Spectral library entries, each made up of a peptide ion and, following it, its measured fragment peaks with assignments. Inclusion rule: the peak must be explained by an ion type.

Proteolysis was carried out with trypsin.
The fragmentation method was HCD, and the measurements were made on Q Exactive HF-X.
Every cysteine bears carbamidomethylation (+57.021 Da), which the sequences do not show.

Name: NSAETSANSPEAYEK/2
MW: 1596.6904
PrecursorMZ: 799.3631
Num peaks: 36
129.1031 94 y(1)-H2O
130.0879 62 y(1)-NH3
147.1138 154 y(1)
159.0778 146 SA internal
174.0887 220 a(2)
184.0734 92 b(2)-H2O
201.0889 116 AE internal
202.0851 999 b(2)
245.1261 75 a(3)
255.1103 222 b(3)-H2O
256.0945 128 b(3)-NH3
258.1467 143 y(2)-H2O
273.1232 615 b(3)
276.1566 223 y(2)
288.1202 88 SAE internal
374.1703 83 a(4)
384.1513 103 b(4)-H2O
385.1419 78 b(4)-NH3
402.1656 409 b(4)
439.2209 235 y(3)
485.2064 62 b(5)-H2O
503.2125 104 b(5)
510.2594 226 y(4)
572.2377 112 b(6)-H2O
590.2554 77 b(6)
736.3616 534 y(6)
790.3622 62 prec-H2O²⁺
823.3939 420 y(7)
937.4404 442 y(8)
1008.4748 443 y(9)
1095.5073 649 y(10)
1179.5118 85 y(11)-NH3
1196.5593 755 y(11)
1307.5677 91 y(12)-H2O
1325.6200 379 y(12)
1396.6110 168 y(13)
Confidence: 0.99

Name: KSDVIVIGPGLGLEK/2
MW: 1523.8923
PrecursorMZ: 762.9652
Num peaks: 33
129.1041 678 y(1)-H2O
130.0881 179 y(1)-NH3
147.1148 453 y(1)
216.1370 113 b(2)
228.1371 103 GLG internal
258.1488 114 y(2)-H2O
268.1690 160 IGP internal
276.1601 112 y(2)
302.1384 97 SDV internal
313.1555 77 b(3)-H2O
331.1656 218 b(3)
389.2451 84 y(3)
402.2402 139 a(4)
412.2241 77 b(4)-H2O
415.2231 78 SDVI internal
430.2364 265 b(4)
446.2701 176 b(9)-H2O²⁺
515.3253 209 a(5)
543.3215 397 b(5)
614.3950 134 a(6)
642.3908 376 b(6)
713.4290 342 y(7)
753.9568 102 prec-H2O²⁺
754.4511 241 prec-NH3²⁺
755.4775 343 b(7)
770.4508 999 y(8)
812.5066 90 b(8)
883.5383 590 y(9)
982.6048 607 y(10)
1095.6909 412 y(11)
1194.7650 94 y(12)
1309.7952 92 y(13)
1396.8253 170 y(14)
Confidence: 0.99

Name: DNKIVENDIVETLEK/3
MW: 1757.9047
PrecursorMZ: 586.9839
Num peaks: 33
102.0566 96 E immonium
129.1040 176 y(1)-H2O
130.0877 57 y(1)-NH3
147.1149 110 y(1)
201.1257 240 VE-CO internal
215.1419 75 TL internal
229.1212 256 VE internal
230.0800 120 b(2)
243.1353 58 LE internal
258.1483 142 y(2)-H2O
276.1593 125 y(2)
312.1604 46 VET-H2O internal
330.1700 81 VET internal
341.1125 59 END-H2O internal
358.1762 83 b(3)
359.1250 62 END internal
359.7073 46 y(6)²⁺
389.2479 115 y(3)
453.2520 65 b(4)-H2O
458.1920 42 VEND internal
464.7274 57 b(8)²⁺
471.2615 197 b(4)
490.2939 236 y(4)
553.3047 70 b(5)-NH3
570.3317 163 b(5)
601.3266 98 y(5)-H2O
619.3381 392 y(5)
699.3766 134 b(6)
700.3898 76 y(6)-H2O
718.4073 999 y(6)
831.4927 131 y(7)
911.4248 96 b(8)-NH3
928.4488 454 b(8)
Confidence: 0.99